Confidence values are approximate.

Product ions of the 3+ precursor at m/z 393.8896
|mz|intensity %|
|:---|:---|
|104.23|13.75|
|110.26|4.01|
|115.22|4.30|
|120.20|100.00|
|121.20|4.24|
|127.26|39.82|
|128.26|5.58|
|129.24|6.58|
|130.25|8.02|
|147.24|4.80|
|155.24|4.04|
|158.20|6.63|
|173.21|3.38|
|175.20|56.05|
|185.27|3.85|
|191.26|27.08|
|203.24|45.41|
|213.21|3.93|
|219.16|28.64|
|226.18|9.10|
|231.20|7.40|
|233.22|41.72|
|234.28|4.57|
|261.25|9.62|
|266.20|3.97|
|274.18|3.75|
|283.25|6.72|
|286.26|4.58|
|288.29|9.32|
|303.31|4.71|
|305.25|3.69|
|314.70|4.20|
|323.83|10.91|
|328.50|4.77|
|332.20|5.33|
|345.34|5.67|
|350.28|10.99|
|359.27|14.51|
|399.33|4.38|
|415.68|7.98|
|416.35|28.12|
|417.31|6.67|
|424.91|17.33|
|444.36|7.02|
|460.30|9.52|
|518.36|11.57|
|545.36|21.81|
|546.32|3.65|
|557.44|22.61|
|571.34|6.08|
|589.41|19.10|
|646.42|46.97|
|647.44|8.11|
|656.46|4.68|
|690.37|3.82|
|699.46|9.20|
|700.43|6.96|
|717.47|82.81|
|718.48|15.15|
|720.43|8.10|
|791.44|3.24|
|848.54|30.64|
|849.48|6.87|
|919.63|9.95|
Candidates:
1) LFAMATELRK - 99%
Chemical formula: C53H90N14O14S
Explained intensity: 56%
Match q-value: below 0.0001
Neutral mass: 1178.647 Da
Interpreted peaks: imm(M) = 104.23, imm(F) = 120.20, y1-H2O = 129.24, y1 = 147.24, a2 = 233.22, b2 = 261.25, y2-NH3 = 286.26, y2 = 303.31, y5^2 = 323.83, b3 = 332.20, y6-H2O^2 or y9-H2O^3 = 350.28, y6^2 = 359.27, y3-NH3 = 399.33, y3 = 416.35, y3 isotope = 417.31, y7^2 = 424.91, y8^2 = 460.30, y4 = 545.36, y4 isotope = 546.32, y5 = 646.42, y5 isotope = 647.44, y6-H2O = 699.46, y6 = 717.47, y6 isotope = 718.48, y7 = 848.54, y7 isotope = 849.48, y8 = 919.63

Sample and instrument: Source species: Salmonella phage SPN3US. Conditions of this sample: material: cells; medium: M9CA medium with glucose. Cleavage enzyme: trypsin. The instrument used was Orbitrap Fusion Lumos. Low-resolution MS/MS; allow 0.5 m/z on fragment masses.